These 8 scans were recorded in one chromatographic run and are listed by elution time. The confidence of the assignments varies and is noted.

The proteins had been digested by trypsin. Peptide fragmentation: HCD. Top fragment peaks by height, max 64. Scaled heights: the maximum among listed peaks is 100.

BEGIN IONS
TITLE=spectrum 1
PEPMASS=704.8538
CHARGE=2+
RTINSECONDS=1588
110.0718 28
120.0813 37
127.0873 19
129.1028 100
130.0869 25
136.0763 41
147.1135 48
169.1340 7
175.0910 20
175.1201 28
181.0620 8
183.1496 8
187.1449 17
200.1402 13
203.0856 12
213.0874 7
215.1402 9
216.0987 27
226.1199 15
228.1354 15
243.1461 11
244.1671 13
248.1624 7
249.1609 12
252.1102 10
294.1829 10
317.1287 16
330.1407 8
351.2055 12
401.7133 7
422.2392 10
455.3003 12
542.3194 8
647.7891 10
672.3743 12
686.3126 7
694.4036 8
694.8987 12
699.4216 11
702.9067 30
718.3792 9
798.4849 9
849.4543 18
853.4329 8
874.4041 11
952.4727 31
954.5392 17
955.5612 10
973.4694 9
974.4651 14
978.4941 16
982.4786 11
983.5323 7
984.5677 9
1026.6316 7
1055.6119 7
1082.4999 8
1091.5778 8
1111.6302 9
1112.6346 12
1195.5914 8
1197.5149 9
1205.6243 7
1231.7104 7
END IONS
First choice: AMNLEMESNLKK isolated at M+1 (probable, 90%)
Mods: none; Formula: C58H102N16O20S2; Share of listed intensity explained: 28%; Neutral mass: 1407.693 Da (M+1 peak)
Peak assignments: 147.1135 y1, 849.4543 y7, 978.4941 y8, 1091.5778 y9, 1205.6243 y10, 203.0856 b2, 317.1287 b3, 129.1028 y1-H2O, 130.0869 y1-NH3, 175.0910 a2

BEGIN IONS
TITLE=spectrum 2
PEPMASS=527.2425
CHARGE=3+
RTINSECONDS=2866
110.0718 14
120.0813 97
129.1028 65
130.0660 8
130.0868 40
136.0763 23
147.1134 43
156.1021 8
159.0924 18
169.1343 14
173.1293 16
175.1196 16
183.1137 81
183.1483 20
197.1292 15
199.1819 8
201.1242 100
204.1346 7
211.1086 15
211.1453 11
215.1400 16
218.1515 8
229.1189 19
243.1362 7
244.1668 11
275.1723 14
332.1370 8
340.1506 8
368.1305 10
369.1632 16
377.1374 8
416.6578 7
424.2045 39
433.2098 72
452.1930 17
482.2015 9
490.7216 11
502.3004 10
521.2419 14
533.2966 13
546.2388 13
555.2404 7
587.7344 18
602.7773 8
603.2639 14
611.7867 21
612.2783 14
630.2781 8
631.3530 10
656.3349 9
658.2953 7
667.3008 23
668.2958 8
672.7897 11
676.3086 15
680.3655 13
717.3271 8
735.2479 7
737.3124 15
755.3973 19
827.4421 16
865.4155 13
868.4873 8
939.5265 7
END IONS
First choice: no confident match
Neutral mass: 1578.706 Da

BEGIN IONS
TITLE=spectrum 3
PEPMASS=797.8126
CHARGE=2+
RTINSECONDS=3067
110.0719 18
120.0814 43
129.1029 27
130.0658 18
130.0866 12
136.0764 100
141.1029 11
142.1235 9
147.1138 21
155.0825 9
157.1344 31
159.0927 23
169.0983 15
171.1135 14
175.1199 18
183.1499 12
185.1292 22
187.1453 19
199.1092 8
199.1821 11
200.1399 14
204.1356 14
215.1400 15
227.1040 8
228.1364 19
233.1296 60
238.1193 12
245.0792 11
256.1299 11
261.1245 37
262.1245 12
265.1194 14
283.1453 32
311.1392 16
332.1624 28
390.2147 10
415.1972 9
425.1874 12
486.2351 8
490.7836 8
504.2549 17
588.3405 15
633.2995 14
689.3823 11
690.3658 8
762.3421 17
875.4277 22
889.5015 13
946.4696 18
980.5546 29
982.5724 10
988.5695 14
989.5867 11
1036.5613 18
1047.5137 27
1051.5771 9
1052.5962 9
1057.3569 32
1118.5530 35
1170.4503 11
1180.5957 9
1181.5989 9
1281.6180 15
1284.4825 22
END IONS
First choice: YFNIAENEAEEED plus a sodium ion in place of a proton (+21.982 Da), site not determined (unlikely, 35%)
Neutral mass: 1593.611 Da
Peak assignments: 1057.3569 y9, 1170.4503 y10, 1284.4825 y11, 311.1392 b2, 245.0792 y2-H2O, 283.1453 a2, 120.0814 F immonium, 136.0764 Y immonium

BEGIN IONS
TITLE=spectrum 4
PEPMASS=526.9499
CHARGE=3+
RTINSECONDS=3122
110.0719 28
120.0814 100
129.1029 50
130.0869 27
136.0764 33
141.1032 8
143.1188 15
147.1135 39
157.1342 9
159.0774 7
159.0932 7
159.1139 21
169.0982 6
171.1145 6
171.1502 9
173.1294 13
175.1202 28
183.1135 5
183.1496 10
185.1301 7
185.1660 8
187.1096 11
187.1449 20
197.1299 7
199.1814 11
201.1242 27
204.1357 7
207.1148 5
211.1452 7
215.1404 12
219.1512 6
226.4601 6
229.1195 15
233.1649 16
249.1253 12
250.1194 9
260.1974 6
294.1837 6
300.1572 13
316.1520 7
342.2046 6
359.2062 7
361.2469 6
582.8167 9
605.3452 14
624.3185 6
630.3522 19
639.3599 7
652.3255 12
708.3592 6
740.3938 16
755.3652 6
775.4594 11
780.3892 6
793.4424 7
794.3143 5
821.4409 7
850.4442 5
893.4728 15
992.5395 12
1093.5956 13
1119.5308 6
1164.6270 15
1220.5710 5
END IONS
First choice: VSDIATVLQPGDTLK plus a sodium ion in place of a proton (+21.982 Da), site not determined (probable, 90%)
Neutral mass: 1577.828 Da
Peak assignments: 147.1135 y1, 260.1974 y2, 361.2469 y3, 652.3255 y6, 780.3892 y7, 893.4728 y8, 992.5395 y9, 1093.5956 y10, 1164.6270 y11, 582.8167 y11++, 639.3599 y12++, 740.3938 y14++, 187.1096 b2, 129.1029 y1-H2O, 130.0869 y1-NH3, 630.3522 y12-H2O++, 169.0982 b2-H2O, 159.1139 a2, 300.1572 internal DIA, 316.1520 internal SDI

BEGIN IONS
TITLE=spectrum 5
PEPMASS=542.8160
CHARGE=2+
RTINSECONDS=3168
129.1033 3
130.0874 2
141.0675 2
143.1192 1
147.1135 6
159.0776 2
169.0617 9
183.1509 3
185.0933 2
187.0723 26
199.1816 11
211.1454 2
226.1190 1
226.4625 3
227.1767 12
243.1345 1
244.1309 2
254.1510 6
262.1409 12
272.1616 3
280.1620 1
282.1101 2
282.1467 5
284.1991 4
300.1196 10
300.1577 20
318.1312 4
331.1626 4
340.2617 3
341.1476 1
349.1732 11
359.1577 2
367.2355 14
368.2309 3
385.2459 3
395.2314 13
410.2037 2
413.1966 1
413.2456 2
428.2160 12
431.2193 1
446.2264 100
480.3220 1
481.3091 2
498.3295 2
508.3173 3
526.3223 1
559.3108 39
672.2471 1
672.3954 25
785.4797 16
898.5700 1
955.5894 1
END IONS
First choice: Q[+0.9840]GILLTDVPK (confident, 99%)
Mods: deamidation on Q1; Formula: C49H85N11O16; Share of listed intensity explained: 51%; Neutral mass: 1083.617 Da
Peak assignments: 147.1135 y1, 559.3108 y5, 280.1620 y5++, 672.3954 y6, 785.4797 y7, 898.5700 y8, 955.5894 y9, 187.0723 b2, 300.1577 b3, 413.2456 b4, 526.3223 b5, 129.1033 y1-H2O, 130.0874 y1-NH3, 169.0617 b2-H2O, 282.1467 b3-H2O, 395.2314 b4-H2O, 508.3173 b5-H2O, 159.0776 a2, 272.1616 a3, 385.2459 a4, 498.3295 a5, 199.1816 internal IL-CO, 227.1767 internal IL, 284.1991 internal GIL, 340.2617 internal ILL

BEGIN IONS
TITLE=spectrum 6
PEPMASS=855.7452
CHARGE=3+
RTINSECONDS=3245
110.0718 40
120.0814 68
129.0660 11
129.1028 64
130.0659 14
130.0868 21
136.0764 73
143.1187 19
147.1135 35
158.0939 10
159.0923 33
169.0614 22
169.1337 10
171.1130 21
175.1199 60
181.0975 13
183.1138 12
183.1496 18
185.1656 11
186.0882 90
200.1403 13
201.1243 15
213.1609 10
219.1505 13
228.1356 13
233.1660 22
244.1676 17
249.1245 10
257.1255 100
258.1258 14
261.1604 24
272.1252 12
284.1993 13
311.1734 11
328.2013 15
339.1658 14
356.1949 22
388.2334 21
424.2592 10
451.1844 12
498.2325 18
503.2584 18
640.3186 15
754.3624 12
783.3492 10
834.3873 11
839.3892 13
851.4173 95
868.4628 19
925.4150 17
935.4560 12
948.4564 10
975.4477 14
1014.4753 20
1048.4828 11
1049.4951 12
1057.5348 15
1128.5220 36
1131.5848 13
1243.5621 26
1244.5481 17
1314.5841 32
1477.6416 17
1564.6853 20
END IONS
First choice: GQAVLFVGDLSYADNYPNHDNVR isolated at M+1 (confident, 99%)
Mods: none; Formula: C113H166N32O37; Share of listed intensity explained: 69%; Neutral mass: 2564.214 Da (M+1 peak)
Peak assignments: 175.1199 y1, 388.2334 y3, 503.2584 y4, 640.3186 y5, 754.3624 y6, 851.4173 y7, 1014.4753 y8, 1128.5220 y9, 1243.5621 y10, 1314.5841 y11, 1477.6416 y12, 1564.6853 y13, 839.3892 y14++, 925.4150 y16++, 1048.4828 y18++, 186.0882 b2, 257.1255 b3, 356.1949 b4, 834.3873 y7-NH3, 169.0614 b2-NH3, 339.1658 b4-NH3, 158.0939 a2, 328.2013 a4, 143.1187 internal AV-CO, 171.1130 internal AV, 183.1138 internal LS-H2O, 185.1656 internal VL-CO, 201.1243 internal LS, 213.1609 internal VL, 233.1660 internal LF-CO, 261.1604 internal LF, 272.1252 internal VGD, 284.1993 internal AVL, 110.0718 H immonium, 120.0814 F immonium, 136.0764 Y immonium

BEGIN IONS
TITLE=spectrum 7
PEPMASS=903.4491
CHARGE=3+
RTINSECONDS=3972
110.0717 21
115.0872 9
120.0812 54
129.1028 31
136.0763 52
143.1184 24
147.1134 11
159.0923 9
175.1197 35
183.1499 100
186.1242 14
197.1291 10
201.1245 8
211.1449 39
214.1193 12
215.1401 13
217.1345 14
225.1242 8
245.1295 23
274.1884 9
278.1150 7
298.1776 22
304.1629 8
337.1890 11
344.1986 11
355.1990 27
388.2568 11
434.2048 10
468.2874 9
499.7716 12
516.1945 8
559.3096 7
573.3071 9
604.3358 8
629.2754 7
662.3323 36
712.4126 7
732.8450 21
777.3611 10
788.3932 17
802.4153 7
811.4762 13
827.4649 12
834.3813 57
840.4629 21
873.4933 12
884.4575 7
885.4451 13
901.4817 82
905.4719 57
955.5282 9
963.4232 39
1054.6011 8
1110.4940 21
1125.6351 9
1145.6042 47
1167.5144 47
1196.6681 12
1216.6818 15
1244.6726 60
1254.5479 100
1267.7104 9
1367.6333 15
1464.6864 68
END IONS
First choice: VGYNPD[+14.0157]KIPFVPISGFEGDNMIER (likely, 70%) or VGYNPDK[+14.0157]IPFVPISGFEGDNMIER (unlikely, 20%)
Neutral mass: 2707.325 Da
Peak assignments, assuming the first: 175.1197 y1, 304.1629 y2, 662.3323 y5, 777.3611 y6, 834.3813 y7, 963.4232 y8, 1110.4940 y9, 1167.5144 y10, 1254.5479 y11, 1367.6333 y12, 1464.6864 y13, 732.8450 y13++, 434.2048 b4, 788.3932 b7, 901.4817 b8, 499.7716 b9++, 1145.6042 b10, 573.3071 b10++, 1244.6726 b11, 884.4575 b8-NH3, 129.1028 a2, 1216.6818 a11, 183.1499 internal IP-CO, 197.1291 internal VP, 201.1245 internal IS, 211.1449 internal IP, 217.1345 internal PF-CO, 245.1295 internal PF, 278.1150 internal YN, 298.1776 internal PIS, 344.1986 internal PFV, 355.1990 internal PD[+14.0157]K, 468.2874 internal PD[+14.0157]KI, 120.0812 F immonium, 136.0763 Y immonium

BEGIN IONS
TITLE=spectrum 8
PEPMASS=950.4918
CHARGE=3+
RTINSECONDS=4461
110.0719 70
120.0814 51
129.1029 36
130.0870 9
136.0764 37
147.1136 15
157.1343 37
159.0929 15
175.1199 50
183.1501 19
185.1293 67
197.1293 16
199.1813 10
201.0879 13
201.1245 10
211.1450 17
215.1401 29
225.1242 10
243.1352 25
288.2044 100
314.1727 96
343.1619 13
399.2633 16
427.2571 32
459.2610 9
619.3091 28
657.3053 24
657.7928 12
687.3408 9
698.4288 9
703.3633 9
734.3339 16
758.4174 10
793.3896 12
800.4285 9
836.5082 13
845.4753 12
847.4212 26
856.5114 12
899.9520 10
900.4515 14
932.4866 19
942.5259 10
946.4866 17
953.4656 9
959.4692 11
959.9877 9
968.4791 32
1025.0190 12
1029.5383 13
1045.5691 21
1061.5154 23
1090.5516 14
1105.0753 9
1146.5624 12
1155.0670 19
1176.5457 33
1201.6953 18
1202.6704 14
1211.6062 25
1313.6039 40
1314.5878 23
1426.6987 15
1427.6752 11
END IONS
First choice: LAEIIEMIHTASLIHDDVLDESDIR isolated at M+1 (probable, 90%)
Mods: none; Formula: C123H202N32O43S; Share of listed intensity explained: 64%; Neutral mass: 2848.454 Da (M+1 peak)
Peak assignments: 175.1199 y1, 288.2044 y2, 619.3091 y5, 734.3339 y6, 847.4212 y7, 946.4866 y8, 1061.5154 y9, 1176.5457 y10, 1313.6039 y11, 657.3053 y11++, 1426.6987 y12, 899.9520 y16++, 968.4791 y17++, 1025.0190 y18++, 1090.5516 y19++, 1155.0670 y20++, 1211.6062 y21++, 185.1293 b2, 314.1727 b3, 427.2571 b4, 800.4285 b7, 959.4692 y17-H2O++, 157.1343 a2, 399.2633 a4, 201.0879 internal AE, 201.1245 internal SL, 215.1401 internal EI-CO, 225.1242 internal EI-H2O, 243.1352 internal EI, 110.0719 H immonium, 900.4515 y16++ 13C